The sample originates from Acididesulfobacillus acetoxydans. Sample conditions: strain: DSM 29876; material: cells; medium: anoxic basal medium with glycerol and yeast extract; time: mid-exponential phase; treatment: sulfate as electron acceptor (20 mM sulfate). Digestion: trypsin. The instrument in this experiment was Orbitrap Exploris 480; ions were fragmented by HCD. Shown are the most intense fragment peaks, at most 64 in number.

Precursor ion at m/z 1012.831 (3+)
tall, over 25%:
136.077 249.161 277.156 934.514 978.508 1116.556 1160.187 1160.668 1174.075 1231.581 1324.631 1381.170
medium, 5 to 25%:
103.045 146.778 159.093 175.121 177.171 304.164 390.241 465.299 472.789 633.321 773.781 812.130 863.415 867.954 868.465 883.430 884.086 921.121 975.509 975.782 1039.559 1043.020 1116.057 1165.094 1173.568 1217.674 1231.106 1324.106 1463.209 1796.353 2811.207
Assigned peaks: y1 175.12 | y2 304.16 | y5 633.32 | y7 863.42 | y14++ 867.95 | y18++ 1116.06 | y19++ 1173.57 | y21++ 1324.11 | b2 277.16 | b3 390.24 | a2 249.16 | immonium Y 136.08 | immonium W 159.09 | y19++ 13C 1174.08
Match: IYLWDDFEGYPLRKDYVTESLEER (fairly confident)
PTMs: none | Formula: C140H202N32O44 | Theoretical neutral mass: 3035.4553 Da | Intensity explained: 34% | Backbone bonds with an ion: 9 of 23 | Organism: Acididesulfobacillus acetoxydans | Precursor neutral mass: 3035.471 Da